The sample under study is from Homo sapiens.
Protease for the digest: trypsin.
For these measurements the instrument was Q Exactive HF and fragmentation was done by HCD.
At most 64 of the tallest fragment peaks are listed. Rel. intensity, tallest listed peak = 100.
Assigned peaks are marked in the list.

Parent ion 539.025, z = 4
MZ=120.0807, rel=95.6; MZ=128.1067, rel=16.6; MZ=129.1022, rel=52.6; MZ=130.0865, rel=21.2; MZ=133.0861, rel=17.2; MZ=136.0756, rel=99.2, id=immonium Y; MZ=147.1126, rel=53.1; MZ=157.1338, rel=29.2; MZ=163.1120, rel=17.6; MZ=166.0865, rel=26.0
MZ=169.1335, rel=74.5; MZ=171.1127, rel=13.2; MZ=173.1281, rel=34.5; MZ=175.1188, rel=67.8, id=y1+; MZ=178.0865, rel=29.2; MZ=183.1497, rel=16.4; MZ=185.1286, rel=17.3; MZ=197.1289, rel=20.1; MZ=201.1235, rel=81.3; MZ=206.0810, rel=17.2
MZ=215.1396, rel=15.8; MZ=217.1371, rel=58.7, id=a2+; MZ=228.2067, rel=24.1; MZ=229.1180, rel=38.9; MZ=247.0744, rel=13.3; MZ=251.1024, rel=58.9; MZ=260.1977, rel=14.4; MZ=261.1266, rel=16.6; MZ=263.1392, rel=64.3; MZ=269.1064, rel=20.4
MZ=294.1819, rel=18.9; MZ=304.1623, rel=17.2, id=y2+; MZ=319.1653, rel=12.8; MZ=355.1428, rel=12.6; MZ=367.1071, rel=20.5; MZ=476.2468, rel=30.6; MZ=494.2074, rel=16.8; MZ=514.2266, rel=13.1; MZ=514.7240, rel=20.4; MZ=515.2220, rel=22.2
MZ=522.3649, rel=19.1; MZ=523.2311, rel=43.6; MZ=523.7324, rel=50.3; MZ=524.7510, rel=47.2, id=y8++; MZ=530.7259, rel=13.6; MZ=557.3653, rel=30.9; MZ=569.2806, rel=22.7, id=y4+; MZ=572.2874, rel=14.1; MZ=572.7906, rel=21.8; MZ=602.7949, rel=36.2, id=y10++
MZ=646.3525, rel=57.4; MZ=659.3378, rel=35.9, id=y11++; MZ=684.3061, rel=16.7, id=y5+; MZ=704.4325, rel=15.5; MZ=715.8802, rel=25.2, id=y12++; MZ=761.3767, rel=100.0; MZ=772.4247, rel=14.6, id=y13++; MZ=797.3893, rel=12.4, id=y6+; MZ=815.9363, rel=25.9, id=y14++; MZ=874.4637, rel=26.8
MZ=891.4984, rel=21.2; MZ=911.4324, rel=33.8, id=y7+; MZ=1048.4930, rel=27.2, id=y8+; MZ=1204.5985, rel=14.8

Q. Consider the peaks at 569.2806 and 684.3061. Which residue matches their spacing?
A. Difference 115.0255, in line with aspartate (D) (residue mass 115.0269).

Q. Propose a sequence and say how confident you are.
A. IMDYSLLLGVHNIDQHER (98%)

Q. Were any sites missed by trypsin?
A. It has none.

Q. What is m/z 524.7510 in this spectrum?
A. m/z: 524.7510 | Ion: y8++ | Description: the last 8 residues (HNIDQHER), charge 2+

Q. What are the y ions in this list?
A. y1, y2, y4, y5, y6, y7, y8, y10, y11, y12, y13 and y14.